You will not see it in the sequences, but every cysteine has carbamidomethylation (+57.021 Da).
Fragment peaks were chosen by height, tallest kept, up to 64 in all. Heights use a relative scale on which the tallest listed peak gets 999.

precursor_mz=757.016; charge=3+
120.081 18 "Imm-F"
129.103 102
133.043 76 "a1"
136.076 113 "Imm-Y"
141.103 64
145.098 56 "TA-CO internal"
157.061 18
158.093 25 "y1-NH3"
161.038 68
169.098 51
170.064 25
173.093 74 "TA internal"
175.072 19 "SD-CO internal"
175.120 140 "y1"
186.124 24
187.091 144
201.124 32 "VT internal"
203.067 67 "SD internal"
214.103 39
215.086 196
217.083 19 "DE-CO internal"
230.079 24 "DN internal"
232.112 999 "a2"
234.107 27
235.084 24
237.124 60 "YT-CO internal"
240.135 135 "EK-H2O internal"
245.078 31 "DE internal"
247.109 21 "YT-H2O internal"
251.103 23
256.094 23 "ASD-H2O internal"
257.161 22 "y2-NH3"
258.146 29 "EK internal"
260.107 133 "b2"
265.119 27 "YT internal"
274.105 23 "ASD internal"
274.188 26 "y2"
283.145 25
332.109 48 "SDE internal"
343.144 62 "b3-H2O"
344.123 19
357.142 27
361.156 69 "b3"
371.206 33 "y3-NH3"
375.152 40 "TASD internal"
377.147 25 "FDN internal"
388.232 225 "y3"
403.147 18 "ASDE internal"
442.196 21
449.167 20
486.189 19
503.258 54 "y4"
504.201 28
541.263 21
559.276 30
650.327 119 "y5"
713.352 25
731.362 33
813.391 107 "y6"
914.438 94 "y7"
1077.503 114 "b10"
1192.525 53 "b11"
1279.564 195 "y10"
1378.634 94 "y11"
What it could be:
1. CVTASDEKVSDYTYFDNVR (0.99)
Modified residues: only the fixed ones
Calculated monoisotopic mass: 2268.0005 Da
Intensity explained: 77%
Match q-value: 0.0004
Observed mass: 2268.026 Da

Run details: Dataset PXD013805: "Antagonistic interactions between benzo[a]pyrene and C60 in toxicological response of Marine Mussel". Sampled organism(s): Mytilus galloprovincialis. The sample: material: digestive gland. Proteolysis was carried out with trypsin. MS/MS acquired on LTQ Orbitrap Velos.